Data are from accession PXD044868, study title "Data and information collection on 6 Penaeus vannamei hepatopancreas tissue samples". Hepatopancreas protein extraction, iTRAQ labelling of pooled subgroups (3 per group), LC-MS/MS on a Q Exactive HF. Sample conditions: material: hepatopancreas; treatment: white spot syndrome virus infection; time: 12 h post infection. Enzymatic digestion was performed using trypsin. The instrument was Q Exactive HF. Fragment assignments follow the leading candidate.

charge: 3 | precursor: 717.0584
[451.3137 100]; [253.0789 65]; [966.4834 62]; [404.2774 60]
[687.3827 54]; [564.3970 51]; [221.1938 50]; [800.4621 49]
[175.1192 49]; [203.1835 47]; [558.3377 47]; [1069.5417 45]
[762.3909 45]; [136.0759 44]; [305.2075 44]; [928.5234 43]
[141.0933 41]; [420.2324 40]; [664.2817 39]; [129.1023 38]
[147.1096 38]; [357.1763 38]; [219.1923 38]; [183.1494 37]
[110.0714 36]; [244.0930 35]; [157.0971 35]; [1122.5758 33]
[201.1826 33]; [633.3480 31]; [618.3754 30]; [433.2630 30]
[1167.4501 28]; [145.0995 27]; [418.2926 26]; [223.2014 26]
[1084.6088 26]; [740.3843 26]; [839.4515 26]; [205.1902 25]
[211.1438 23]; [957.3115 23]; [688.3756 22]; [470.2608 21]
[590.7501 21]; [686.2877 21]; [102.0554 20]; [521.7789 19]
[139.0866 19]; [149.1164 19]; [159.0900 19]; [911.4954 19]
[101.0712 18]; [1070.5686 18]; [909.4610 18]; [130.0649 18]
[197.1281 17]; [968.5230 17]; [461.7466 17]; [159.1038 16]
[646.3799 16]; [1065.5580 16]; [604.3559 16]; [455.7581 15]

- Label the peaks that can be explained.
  {"175.1192": "y_1 +R", "558.3377": "y_5", "687.3827": "y_6 +E", "800.4621": "y_7 +I", "928.5234": "y_8 +Q", "1084.6088": "y_10 +GV", "404.2774": "b_1 +[iTRAQ8plex]-V", "633.3480": "b_3 +ND", "762.3909": "b_4 +E", "909.4610": "b_5 +F", "966.4834": "b_6 +G", "1065.5580": "b_7 +V", "1122.5758": "b_8 +G", "911.4954": "y_8-NH3", "455.7581": "y_8-H2O 2+", "470.2608": "internal VQIE", "101.0712": "immonium Q", "102.0554": "immonium E"}

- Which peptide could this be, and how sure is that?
  [iTRAQ8plex]-VNDEFGVGVQIEGNVLR [99%]

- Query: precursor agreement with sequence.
  Calculation gives m/z 717.0567, hence an error of +2.4 ppm.

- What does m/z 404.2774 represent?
  m/z 404.2774 corresponds to b_1, i.e. the first residue (V), charge 1+.